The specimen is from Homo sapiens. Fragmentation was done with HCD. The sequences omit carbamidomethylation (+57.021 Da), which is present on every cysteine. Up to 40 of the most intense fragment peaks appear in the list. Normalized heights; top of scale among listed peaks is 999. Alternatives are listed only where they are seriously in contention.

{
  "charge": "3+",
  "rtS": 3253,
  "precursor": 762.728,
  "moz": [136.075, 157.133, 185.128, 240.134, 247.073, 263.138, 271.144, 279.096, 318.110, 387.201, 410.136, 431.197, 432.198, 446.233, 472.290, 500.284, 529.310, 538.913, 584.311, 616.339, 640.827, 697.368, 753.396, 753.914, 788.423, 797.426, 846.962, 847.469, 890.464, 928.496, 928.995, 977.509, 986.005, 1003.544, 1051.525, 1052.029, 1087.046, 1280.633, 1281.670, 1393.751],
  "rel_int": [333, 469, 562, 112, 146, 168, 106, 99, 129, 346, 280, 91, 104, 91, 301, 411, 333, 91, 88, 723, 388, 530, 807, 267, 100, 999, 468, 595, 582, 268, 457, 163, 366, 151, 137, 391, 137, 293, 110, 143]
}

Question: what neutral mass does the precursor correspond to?
2285.162 Da [(m/z − 1.00728) × 3].

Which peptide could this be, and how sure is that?
LAMDYVSIINYLHHSPVGTR - 0.99

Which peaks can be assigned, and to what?
529.310 y5 | 616.339 y6 | 753.396 y7 | 890.464 y8 | 1003.544 y9 | 1280.633 y11 | 640.827 y11 2+ | 1393.751 y12 | 697.368 y12 2+ | 753.914 y13 2+ | 797.426 y14 2+ | 846.962 y15 2+ | 928.496 y16 2+ | 986.005 y17 2+ | 1051.525 y18 2+ | 1087.046 y19 2+ | 185.128 b2 | 431.197 b4 | 977.509 b17 2+ | 788.423 y14-H2O 2+ | 157.133 a2 | 247.073 MD internal | 263.138 YV internal | 279.096 DY internal | 318.110 AMD internal | 410.136 MDY internal | 136.075 imm. Y | 847.469 y15 2+ isotope | 928.995 y16 2+ isotope

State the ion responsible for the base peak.
m/z 797.426 is y14 2+: the last 14 residues (SIINYLHHSPVGTR), charge 2+.

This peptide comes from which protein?
Protein O-mannose kinase (POMK, Q9H5K3), residues 181 to 200.

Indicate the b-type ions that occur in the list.
b2, b4 and b17.